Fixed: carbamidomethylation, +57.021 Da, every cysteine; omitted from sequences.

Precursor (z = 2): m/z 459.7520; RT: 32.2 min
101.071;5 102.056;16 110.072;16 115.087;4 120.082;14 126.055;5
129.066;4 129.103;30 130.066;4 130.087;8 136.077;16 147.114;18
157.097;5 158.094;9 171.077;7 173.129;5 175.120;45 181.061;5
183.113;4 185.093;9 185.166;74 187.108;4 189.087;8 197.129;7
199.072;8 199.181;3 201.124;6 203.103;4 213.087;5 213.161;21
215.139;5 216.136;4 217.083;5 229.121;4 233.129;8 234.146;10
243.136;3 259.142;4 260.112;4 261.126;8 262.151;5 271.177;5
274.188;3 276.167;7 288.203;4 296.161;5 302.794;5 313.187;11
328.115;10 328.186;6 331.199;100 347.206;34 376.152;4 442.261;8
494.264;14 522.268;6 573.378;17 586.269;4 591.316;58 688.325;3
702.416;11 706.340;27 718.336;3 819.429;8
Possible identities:
* VLDPYPSK	very strong, 99%
PTMs: none
Calculated monoisotopic mass: 917.4858 Da
Precursor error: +3.9 ppm
Observed mass: 917.489 Da
Residues whose order the peaks leave open: none
Labelled peaks: {"147.11": "y1 +K", "234.15": "y2 +S", "331.20": "y3 +P", "494.26": "y4 +Y", "591.32": "y5 +P", "296.16": "y5^2", "706.34": "y6 +D", "819.43": "y7 +L", "213.16": "b2 +VL", "328.19": "b3 +D", "129.10": "y1-H2O", "130.09": "y1-NH3", "216.14": "y2-H2O", "313.19": "y3-H2O", "185.17": "a2", "157.10": "internal PS-CO", "185.09": "internal PS", "201.12": "internal LD-CO", "213.09": "internal DP", "229.12": "internal LD", "233.13": "internal PY-CO", "261.13": "internal PY", "376.15": "internal DPY", "136.08": "immonium Y"}

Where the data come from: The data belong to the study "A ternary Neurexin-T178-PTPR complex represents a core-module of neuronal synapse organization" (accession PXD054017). Species in the dataset: Mus musculus and Rattus norvegicus. Digestion enzyme: trypsin. Tandem mass spectra were obtained by HCD.